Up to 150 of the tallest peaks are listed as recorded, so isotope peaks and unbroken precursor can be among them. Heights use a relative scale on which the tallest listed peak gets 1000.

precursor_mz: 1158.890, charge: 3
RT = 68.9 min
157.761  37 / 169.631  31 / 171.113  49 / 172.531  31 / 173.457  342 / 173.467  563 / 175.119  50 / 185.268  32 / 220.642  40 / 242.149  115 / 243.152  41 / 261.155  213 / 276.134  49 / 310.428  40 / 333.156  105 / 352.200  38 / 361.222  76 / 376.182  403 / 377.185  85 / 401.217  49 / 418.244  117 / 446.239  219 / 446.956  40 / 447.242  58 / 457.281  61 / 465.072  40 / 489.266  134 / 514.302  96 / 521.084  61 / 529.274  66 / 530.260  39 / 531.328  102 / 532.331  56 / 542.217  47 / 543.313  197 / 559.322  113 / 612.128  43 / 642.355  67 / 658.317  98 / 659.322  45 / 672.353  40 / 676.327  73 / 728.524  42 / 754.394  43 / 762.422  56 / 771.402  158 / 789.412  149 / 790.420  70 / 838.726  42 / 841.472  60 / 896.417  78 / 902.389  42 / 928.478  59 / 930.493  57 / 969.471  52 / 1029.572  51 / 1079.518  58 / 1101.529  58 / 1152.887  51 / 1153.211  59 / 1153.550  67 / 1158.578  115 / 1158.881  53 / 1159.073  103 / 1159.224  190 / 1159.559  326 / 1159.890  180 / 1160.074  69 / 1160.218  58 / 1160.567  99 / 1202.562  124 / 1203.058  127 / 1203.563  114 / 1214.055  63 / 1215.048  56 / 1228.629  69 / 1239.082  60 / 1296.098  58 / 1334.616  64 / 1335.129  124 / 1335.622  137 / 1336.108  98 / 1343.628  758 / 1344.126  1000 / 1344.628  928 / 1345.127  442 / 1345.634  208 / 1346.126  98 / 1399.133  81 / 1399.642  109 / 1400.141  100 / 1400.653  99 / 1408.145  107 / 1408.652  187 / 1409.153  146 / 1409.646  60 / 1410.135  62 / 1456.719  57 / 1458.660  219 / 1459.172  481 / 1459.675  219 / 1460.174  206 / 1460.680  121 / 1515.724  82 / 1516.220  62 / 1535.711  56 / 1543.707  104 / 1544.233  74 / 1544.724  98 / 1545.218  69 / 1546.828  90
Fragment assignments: 261.155 = y3 +GGK; 376.182 = y4 +N(deam); 489.266 = y5 +L; 928.478 = y8 +YYL; 1228.629 = y11 +KGD; 1456.719 = y13 +LD; 1202.562 = y24²⁺; 1408.145 = y28²⁺; 171.113 = b2 +IG; 242.149 = b3 +A; 446.239 = b5 +FG; 559.322 = b6 +L; 789.412 = b8 +TE; 1334.616 = y27-H2O²⁺; 1399.133 = y28-H2O²⁺; 642.355 = b7-H2O; 771.402 = b8-H2O; 418.244 = a5; 531.328 = a6; 1152.887 = prec-H2O³⁺; 1158.881 = prec³⁺; 276.134 = internal GAF; 333.156 = internal GAFG; 542.217 = internal PNAGSD; 243.152 = b3 iso1; 377.185 = y4 iso1; 447.242 = b5 iso1; 532.331 = a6 iso1; 790.420 = b8 iso1; 1159.224 = prec³⁺ iso1; 1159.559 = prec³⁺ iso2; 1159.890 = prec³⁺ iso3; 1203.058 = y24²⁺ iso1; 1203.563 = y24²⁺ iso2; 1335.129 = y27-H2O²⁺ iso1; 1335.622 = y27-H2O²⁺ iso2; 1399.642 = y28-H2O²⁺ iso1; 1400.141 = y28-H2O²⁺ iso2; 1400.653 = y28-H2O²⁺ iso3; 1408.652 = y28²⁺ iso1; 1409.153 = y28²⁺ iso2; 1409.646 = y28²⁺ iso3
Call: IGAFGLTEPNAGSDAGGTETTALDKGDYYLLN(deam)GGK
Assignment confidence: 98%
Molecular formula: C151H232N38O56
Monoisotopic mass: 3473.6474 Da
Matched intensity: 35%
Cleavages seen: 13 of 34
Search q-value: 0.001
Order not fixed by the main ion series: I1-G2, F4-G5, P9-A11, G12-A22, L23-D24, K25-D27, Y28-L30, G33-K35

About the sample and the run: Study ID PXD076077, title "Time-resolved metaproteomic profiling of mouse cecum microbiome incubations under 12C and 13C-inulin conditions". Enzyme used for proteolysis: trypsin. Setup: Orbitrap Fusion, HCD.